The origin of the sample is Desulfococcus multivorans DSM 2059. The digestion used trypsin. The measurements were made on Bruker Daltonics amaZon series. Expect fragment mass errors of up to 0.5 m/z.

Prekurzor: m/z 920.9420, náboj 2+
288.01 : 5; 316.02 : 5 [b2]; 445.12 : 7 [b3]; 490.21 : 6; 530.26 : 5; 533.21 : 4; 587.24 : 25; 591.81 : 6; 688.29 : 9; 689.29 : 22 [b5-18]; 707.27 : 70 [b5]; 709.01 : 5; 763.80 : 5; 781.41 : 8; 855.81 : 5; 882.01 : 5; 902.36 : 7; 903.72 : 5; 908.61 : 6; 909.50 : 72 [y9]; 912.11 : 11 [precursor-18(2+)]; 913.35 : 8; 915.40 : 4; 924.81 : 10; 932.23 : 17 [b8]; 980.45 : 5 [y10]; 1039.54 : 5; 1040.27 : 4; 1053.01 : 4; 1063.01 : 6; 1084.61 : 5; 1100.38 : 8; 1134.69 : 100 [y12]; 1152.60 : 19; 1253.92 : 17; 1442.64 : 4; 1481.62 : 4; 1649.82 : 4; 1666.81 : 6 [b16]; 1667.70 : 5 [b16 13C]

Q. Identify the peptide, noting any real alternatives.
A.
- WEEFDPGAPGPGEALLR (very high)

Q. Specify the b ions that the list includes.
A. b2, b3, b5, b8 and b16.